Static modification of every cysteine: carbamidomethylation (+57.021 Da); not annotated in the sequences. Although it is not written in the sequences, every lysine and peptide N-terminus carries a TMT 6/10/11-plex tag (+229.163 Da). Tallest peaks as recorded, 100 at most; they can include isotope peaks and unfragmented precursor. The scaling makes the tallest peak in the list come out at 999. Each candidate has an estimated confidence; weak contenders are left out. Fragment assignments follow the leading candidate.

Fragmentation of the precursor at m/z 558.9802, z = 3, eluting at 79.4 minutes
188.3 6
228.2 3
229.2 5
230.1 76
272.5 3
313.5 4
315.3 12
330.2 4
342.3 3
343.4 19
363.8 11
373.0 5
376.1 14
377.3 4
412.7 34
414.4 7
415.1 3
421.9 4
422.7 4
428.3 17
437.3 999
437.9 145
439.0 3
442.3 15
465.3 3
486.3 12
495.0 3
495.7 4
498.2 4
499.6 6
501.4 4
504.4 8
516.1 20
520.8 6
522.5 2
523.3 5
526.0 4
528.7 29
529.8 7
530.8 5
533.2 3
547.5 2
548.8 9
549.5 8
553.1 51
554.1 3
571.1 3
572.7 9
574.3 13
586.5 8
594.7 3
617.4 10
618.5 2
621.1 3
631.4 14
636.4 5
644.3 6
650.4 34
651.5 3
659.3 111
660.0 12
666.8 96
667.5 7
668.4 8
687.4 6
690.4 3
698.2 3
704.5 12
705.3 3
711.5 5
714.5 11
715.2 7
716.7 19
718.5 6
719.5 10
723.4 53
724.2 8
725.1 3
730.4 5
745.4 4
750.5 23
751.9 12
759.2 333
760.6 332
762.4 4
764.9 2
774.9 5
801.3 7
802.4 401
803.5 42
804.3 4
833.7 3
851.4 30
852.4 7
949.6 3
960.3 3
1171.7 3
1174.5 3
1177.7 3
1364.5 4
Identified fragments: b5 2+ 412.7, precursor-H2O 3+ 553.1, b9 2+ 650.4, a4 659.3, y9 2+ 666.8, y5 851.4, y5 M+1 852.4
Top hit: IACLDFSLQK + a sodium ion in place of a proton (+21.982 Da) (site open)
Conf.: possible, 40%
Precursor neutral mass: 1673.919 Da

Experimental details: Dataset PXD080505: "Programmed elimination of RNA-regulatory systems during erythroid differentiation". Species in the dataset: Homo sapiens and Mus musculus. Sample conditions: material: sorted blood reticulocytes; method: TMT multiplexed, SPS-MS3 with FAIMS; fraction: BPRP fraction 05. The digest was prepared with trypsin. MS2 fragmentation method: CID. Fragment tolerance: 0.5 m/z.